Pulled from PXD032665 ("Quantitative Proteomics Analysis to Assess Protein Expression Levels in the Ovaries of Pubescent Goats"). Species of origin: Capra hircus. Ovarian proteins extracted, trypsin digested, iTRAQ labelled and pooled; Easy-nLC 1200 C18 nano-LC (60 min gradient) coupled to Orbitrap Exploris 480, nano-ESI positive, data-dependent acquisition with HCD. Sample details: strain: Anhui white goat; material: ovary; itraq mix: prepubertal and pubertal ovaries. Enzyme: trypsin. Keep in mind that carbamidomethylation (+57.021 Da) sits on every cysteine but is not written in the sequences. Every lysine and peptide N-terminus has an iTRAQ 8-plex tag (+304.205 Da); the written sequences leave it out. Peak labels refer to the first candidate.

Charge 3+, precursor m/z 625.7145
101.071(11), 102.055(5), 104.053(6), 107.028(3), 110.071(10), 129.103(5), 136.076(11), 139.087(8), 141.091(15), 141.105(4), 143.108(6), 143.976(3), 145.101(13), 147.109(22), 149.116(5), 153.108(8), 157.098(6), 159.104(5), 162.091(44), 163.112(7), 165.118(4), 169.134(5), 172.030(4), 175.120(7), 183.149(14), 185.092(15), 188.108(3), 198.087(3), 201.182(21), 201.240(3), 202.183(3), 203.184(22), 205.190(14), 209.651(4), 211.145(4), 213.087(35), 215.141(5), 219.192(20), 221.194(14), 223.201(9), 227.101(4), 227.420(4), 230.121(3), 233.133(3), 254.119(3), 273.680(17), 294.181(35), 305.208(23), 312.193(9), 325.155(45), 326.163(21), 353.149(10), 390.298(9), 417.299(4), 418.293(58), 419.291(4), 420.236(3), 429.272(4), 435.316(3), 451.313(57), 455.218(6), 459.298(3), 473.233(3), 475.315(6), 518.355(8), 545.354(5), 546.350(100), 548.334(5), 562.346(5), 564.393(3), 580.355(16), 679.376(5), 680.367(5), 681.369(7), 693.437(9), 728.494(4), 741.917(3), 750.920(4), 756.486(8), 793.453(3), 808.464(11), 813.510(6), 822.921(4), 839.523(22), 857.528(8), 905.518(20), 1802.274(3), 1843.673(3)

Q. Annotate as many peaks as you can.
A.
101.071	immonium Q
102.055	immonium E
305.208	intact tag
390.298	a1
418.293	b1
451.313	y1
518.355	a2
546.350	b2
562.346	y2-18
580.355	y2
693.437	y3
728.494	a4
756.486	b4
808.464	y4
839.523	b5-18
857.528	b5
905.518	y5

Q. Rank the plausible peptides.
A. IQPLTLPDLEK 99%

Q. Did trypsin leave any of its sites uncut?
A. No missed cleavages.